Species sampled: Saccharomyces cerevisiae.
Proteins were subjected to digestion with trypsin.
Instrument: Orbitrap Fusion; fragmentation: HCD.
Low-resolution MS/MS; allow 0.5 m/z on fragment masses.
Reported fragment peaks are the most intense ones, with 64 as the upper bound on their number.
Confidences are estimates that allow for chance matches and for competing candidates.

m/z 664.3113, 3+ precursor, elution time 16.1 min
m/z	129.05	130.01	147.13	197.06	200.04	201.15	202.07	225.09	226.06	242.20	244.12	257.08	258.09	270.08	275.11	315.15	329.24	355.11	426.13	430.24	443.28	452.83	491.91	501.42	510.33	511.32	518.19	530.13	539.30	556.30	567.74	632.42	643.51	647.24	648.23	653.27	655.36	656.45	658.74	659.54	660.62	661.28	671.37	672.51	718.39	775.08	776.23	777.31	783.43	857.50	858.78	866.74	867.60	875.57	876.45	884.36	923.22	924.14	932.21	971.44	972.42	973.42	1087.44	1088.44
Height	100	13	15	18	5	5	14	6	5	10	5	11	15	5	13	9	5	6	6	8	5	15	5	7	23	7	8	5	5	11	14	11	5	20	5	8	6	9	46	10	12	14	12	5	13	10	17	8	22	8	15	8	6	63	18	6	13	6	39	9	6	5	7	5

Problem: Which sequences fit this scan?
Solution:
  KISNIDADDDKEENEQK (confident, 99%)

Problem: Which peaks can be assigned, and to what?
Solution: 129.05 [y1-H2O]; 875.57 [y15++]; 932.21 [y16++]; 510.33 [y8++]; 647.24 [y5]; 776.23 [y6]; 147.13 [y1]; 452.83 [y7++]; 258.09 [y2-NH3]; 858.78 [b15++]; 567.74 [y9++]; 661.28 [y11++]; 275.11 [y2]; 718.39 [y12++]; 671.37 [b6]; 556.30 [b5]; 257.08 [y2-H2O]; 242.20 [b2]; 775.08 [y13++]; 518.19 [y4]; 653.27 [b6-H2O]; 857.50 [b8]; 777.31 [y6 13C]; 1087.44 [b10]; 426.13 [b4-NH3]; 225.09 [b2-NH3]; 1088.44 [b10 13C]; 672.51 [b6 13C]; 329.24 [b3]; 539.30 [b5-NH3]; 648.23 [y5 13C]; 443.28 [b4]

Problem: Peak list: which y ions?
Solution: y1, y2, y4, y5, y6, y7, y8, y9, y11, y12, y13, y15 and y16.

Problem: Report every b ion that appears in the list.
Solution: b2, b3, b4, b5, b6, b8, b10 and b15.

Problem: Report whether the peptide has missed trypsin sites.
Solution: Number missed: 2, directly after K1 and K11.